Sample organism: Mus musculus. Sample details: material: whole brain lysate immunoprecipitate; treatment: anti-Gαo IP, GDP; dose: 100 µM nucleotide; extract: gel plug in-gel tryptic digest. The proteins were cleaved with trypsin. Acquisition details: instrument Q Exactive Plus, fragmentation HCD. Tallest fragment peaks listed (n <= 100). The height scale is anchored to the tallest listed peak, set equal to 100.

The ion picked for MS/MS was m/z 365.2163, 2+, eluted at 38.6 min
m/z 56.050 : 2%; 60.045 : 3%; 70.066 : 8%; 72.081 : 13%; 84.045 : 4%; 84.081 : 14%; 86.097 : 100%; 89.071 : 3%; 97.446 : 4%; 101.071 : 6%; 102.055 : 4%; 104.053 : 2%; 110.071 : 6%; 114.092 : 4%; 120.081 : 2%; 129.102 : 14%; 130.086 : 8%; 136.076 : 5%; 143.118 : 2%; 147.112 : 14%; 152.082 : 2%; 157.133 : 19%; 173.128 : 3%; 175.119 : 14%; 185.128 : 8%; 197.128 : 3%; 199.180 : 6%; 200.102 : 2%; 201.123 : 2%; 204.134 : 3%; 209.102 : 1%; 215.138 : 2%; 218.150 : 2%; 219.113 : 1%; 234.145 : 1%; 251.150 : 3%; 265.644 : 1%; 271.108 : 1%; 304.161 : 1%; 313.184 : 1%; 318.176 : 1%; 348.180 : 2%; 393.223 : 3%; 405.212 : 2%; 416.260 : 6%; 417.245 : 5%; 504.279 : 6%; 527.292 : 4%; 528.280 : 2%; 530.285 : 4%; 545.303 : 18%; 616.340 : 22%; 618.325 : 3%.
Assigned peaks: y1 +K 147.112 | y2 +A 218.150 | y4 +QA 417.245 | y5 +Q 545.303 | y6 +A 616.340 | b2 +IA 185.128 | b3 +Q 313.184 | y1-H2O 129.102 | y1-NH3 130.086 | y2-NH3 201.123 | y5-NH3 528.280 | a2 157.133 | internal-AQ 200.102 | Imm-Q-NH3 84.045 | Imm-K-NH3 84.081 | Imm-L/I 86.097 | Imm-Q 101.071
Top candidate: IAQQAAK, probability 50%; LAQQAAK, probability 50%